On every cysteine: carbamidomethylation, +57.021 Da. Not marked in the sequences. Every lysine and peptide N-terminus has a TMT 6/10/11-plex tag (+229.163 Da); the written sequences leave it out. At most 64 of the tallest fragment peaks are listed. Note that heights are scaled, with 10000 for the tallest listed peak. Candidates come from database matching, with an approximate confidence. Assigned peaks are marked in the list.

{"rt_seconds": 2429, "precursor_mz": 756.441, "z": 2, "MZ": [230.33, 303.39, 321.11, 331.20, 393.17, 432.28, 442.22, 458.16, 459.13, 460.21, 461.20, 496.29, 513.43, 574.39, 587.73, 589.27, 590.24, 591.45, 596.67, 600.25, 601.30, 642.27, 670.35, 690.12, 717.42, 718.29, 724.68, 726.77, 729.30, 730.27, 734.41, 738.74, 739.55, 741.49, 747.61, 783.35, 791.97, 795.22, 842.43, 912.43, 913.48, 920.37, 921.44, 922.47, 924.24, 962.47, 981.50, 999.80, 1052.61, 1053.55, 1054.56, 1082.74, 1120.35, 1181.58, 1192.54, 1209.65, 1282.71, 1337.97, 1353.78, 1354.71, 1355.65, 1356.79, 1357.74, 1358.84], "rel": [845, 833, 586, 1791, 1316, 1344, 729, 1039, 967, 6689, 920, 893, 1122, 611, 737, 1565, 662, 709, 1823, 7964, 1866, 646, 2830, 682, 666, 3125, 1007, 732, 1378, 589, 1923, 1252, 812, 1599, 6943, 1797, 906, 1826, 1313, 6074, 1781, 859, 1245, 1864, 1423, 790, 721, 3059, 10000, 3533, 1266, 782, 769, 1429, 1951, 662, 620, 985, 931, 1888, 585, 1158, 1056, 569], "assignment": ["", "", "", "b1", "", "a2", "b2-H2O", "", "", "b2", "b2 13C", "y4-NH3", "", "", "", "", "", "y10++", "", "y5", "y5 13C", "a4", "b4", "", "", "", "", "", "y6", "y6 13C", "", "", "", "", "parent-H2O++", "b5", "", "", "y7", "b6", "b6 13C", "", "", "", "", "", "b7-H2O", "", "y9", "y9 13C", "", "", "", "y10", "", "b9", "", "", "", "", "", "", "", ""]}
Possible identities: {"TEPILESPLQR": 0.99}
Formula: C64[13C]4H115N16[15N]O21 | Theoretical neutral mass: 1510.8558 Da | Intensity explained: 56% | Protein match: TRAF2 and NCK-interacting protein kinase (TNIK, Q9UKE5) | Residues whose order the peaks leave open: P3-I4, S7-L9, Q10-R11

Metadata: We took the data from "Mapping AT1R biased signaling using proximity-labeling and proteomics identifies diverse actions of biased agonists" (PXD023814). This one is from Homo sapiens. Experimental condition: material: cells (streptavidin-enriched proximity-labeled proteins); genotype: doxycycline-inducible AT1R-APEX overexpression; extract: biotin-streptavidin enrichment; method: TMT multiplexed labeling, Orbitrap. The enzyme used for digestion was trypsin. Fragmentation was done with CID. MS2 resolution: low (0.5 m/z tolerance).